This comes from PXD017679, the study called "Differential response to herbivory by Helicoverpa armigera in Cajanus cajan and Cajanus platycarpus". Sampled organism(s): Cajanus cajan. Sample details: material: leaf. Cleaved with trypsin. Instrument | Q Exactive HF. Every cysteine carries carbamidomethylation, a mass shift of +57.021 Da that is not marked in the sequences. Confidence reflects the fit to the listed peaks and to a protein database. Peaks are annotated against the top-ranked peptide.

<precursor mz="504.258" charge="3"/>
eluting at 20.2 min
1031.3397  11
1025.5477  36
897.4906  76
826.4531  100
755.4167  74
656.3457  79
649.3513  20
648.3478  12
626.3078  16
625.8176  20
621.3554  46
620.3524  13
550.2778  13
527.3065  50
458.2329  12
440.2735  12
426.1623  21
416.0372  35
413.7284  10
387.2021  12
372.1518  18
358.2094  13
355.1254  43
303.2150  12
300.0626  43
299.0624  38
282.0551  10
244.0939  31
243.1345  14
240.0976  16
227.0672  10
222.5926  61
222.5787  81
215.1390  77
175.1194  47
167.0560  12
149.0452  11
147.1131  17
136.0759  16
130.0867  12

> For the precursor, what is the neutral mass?
From (m/z − 1.00728) × 3 we get 1509.752 Da.

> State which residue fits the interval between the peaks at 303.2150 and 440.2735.
Subtraction gives 137.0585, which matches the residue mass of histidine (H) (137.0589).

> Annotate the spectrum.
y1 = 175.1194, y2 = 303.2150, y3 = 440.2735, y4 = 527.3065, y5 = 656.3457, y6 = 755.4167, y7 = 826.4531, y7^2+ = 413.7284, y8 = 897.4906, y9 = 1025.5477, b2 = 243.1345, y11-H2O^2+ = 625.8176, y11-NH3^2+ = 626.3078, a2 = 215.1390, int(QD) = 244.0939, int(QDQ) = 372.1518

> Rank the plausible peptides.
LEQDQAAVESHKR, probability 99%

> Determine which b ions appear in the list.
b2.

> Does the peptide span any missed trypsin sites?
1 altogether: after K12.